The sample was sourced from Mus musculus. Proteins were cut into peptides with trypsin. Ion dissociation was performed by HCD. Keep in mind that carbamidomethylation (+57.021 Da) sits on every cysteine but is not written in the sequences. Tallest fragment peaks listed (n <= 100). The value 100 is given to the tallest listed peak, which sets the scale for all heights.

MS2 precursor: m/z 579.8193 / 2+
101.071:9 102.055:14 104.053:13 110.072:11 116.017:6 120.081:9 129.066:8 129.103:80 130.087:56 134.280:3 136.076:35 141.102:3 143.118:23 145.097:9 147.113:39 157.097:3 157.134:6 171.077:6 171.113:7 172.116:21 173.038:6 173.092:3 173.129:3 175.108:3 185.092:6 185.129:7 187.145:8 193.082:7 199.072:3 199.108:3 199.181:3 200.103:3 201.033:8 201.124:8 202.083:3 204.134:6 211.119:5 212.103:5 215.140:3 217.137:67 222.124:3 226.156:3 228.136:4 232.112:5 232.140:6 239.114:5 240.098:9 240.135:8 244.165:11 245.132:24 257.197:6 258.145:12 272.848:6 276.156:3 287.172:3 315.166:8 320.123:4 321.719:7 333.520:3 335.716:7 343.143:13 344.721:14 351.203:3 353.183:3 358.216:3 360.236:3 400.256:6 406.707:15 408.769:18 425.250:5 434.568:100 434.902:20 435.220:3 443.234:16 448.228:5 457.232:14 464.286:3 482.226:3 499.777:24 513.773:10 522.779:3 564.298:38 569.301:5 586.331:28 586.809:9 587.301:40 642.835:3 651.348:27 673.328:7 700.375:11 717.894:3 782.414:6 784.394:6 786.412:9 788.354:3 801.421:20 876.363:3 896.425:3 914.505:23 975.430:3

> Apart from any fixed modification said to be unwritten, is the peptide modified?
None to report.

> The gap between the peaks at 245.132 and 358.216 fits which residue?
It works out to 113.084, which fits leucine or isoleucine (L/I) (residue mass 113.084).

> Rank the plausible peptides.
MILTNPEGRK (confidence 99%)

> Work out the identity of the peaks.
imm. E = 102.055; imm. M = 104.053; y1-18 = 129.103; y1-17 = 130.087; y1 = 147.113; a2 = 217.137; b2 = 245.132; b3 = 358.216; y3 = 360.236; y5-17 = 569.301; y5 = 586.331; y6 = 700.375; y7-17 = 784.394; y7 = 801.421; y8 = 914.505

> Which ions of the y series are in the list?
y1, y3, y5, y6, y7 and y8.

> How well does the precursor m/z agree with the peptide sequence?
Error in ppm: +1.2 (calculated m/z 579.8186).

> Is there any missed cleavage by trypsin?
No cut occurred after R9, so the count is 1.

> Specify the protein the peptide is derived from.
Receptor-type tyrosine-protein phosphatase kappa (Ptprk, P35822), residues 466 to 475; it is shared, with other genes numbering 1.